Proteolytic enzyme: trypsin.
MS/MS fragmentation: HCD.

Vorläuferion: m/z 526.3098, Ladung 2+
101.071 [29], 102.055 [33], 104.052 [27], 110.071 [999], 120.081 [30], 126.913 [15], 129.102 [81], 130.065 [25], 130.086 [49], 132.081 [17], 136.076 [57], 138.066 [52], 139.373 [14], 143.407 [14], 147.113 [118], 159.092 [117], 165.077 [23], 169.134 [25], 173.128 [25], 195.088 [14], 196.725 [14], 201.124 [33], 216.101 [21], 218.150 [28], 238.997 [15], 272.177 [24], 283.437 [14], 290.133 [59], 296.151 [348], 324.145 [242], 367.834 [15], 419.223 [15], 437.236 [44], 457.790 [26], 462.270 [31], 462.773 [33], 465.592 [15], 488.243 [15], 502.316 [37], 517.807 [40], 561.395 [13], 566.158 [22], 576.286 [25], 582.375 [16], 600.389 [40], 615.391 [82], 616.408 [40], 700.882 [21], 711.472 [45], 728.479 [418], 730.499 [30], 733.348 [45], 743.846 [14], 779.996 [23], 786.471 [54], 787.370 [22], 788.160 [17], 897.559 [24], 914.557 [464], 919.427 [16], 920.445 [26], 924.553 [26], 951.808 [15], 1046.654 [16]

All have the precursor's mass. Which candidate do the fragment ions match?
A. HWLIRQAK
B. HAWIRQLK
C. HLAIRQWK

It's A: HWLIRQAK. Matching b and y ions: 9 for A, 3 for B and 3 for C.

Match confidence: 99%
Ions assigned:
- y1, 147.113
- y2, 218.150
- y4, 502.316
- y5, 615.391
- y6, 728.479
- y7, 914.557
- y7 2+, 457.790
- b2, 324.145
- b3, 437.236
- y1-H2O, 129.102
- y1-NH3, 130.086
- y2-NH3, 201.124
- b3-H2O, 419.223
- a2, 296.151
- parent-NH3 2+, 517.807
- immonium Q, 101.071
- immonium H, 110.071
- immonium W, 159.092